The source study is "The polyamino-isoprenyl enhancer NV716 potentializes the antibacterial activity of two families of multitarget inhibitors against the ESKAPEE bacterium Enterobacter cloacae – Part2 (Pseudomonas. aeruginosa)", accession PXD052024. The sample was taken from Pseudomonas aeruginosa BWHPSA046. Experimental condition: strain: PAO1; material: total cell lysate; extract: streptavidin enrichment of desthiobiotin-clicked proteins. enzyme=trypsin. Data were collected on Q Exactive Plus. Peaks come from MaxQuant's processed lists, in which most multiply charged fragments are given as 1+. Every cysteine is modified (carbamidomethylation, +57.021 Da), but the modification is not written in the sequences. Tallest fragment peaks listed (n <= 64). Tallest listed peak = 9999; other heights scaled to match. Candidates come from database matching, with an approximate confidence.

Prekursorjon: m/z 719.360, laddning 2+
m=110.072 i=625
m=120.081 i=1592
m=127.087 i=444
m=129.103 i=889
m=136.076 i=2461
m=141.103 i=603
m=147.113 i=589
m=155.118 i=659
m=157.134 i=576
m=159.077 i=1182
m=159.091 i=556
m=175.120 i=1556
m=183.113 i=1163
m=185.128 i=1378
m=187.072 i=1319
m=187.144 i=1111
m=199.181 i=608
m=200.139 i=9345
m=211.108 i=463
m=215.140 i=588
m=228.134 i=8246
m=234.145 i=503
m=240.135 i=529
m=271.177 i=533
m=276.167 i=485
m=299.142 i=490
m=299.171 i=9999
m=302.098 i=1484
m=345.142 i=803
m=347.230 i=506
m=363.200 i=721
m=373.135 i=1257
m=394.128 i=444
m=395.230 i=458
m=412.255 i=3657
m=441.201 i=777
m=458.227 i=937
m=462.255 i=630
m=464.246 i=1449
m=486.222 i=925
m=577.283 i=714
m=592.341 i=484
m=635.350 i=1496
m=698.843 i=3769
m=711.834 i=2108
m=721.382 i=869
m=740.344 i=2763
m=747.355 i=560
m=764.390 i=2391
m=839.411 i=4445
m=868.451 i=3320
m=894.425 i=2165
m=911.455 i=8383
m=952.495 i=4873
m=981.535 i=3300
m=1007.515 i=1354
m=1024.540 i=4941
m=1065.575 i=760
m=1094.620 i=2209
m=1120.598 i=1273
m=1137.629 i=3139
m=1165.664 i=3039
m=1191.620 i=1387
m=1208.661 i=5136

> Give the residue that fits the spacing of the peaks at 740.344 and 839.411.
Gap 99.067: valine (V), residue mass 99.068.

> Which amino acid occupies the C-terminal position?
Residue: lysine (K).

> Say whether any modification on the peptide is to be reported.
Negative.

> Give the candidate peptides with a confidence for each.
{"GEDALIVYDDLSK": "99%"}

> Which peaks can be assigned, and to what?
- y1-H2O, 129.103
- Imm-Y, 136.076
- y1, 147.113
- a2, 159.077
- b2, 187.072
- y2, 234.145
- b3, 302.098
- a4, 345.142
- y3, 347.230
- b4, 373.135
- a5, 458.227
- y4, 462.255
- b5, 486.222
- y5, 577.283
- y6, 740.344
- y7, 839.411
- y8, 952.495
- y9, 1065.575

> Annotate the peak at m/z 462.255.
The ion at m/z 462.255 is y4, corresponding to the last 4 residues (DLSK), charge 1+.

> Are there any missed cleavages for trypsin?
The peptide contains none.

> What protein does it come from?
ATP synthase subunit alpha (atpA, Q9HT18), residues 254 to 266.

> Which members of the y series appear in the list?
y1, y2, y3, y4, y5, y6, y7, y8 and y9.